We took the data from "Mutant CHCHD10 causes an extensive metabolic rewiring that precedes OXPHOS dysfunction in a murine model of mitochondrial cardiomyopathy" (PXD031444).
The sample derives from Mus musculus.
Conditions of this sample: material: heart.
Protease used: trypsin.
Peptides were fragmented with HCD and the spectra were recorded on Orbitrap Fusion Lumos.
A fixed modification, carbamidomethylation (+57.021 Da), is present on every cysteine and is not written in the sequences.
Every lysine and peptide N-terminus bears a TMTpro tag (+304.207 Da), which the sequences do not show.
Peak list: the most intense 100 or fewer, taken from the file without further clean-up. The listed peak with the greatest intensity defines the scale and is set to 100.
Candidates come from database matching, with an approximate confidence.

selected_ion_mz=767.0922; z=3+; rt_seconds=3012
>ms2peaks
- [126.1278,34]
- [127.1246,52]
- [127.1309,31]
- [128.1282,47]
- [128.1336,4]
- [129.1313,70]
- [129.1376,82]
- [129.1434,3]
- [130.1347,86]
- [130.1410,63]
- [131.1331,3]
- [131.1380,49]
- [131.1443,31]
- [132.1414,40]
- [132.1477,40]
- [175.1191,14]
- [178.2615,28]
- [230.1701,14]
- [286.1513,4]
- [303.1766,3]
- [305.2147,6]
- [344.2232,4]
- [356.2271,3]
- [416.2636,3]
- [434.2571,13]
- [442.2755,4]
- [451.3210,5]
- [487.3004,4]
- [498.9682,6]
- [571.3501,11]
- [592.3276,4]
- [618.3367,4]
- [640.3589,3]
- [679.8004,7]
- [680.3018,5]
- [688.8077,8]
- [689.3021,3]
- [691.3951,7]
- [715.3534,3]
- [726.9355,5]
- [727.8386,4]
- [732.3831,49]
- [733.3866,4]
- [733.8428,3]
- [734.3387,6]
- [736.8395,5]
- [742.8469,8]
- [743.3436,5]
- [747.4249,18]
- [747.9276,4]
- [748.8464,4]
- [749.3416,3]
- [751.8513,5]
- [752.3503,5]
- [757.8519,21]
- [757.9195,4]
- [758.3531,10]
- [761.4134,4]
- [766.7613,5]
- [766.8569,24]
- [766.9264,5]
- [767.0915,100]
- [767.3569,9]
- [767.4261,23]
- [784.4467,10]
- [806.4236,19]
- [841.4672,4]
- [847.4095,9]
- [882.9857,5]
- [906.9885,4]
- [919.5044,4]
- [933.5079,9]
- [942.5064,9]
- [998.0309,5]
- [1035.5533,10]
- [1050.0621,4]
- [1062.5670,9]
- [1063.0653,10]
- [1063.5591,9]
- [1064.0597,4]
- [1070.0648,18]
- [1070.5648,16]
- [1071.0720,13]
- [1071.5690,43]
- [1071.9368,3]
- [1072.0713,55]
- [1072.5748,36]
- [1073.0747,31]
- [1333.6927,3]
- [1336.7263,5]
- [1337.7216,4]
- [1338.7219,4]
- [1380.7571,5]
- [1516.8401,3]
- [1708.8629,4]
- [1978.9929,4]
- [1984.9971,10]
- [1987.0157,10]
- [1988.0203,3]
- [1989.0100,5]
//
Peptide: ETGVDLTKDNMALQR 0.99
Elemental formula: C85[13C]14H169N23[15N]4O32S
Share of listed intensity explained: 65%
Bond coverage: 14 of 14
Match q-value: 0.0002
Protein match: Stress-70 protein, mitochondrial (Hspa9, P38647)
Residues: 293-307
Organism: Mus musculus
Neutral mass: 2298.255 Da
Residues whose order the peaks leave open: none
Peak annotations: 175.1191 (y1), 303.1766 (y2), 416.2636 (y3), 487.3004 (y4), 618.3367 (y5), 732.3831 (y6), 847.4095 (y7), 640.3589 (y8^2), 1380.7571 (y9), 747.4249 (y10^2), 882.9857 (y13^2), 933.5079 (y14^2), 434.2571 (b1), 592.3276 (b3), 691.3951 (b4), 806.4236 (b5), 919.5044 (b6), 726.9355 (b8^2), 784.4467 (b9^2), 841.4672 (b10^2), 906.9885 (b11^2), 942.5064 (b12^2), 286.1513 (y2-17), 715.3534 (y6-17), 761.4134 (precursor-17^3), 767.0915 (precursor^3), 305.2147 (cleaved tag), 126.1278 (reporter ion), 127.1246 (reporter ion), 127.1309 (reporter ion), 128.1282 (reporter ion), 128.1336 (reporter ion), 129.1313 (reporter ion), 129.1376 (reporter ion), 129.1434 (reporter ion), 130.1347 (reporter ion), 130.1410 (reporter ion), 131.1331 (reporter ion), 131.1380 (reporter ion), 131.1443 (reporter ion), 132.1414 (reporter ion), 132.1477 (reporter ion), 733.3866 (y6 iso1), 747.9276 (y10^2 iso1), 767.4261 (precursor^3 iso1)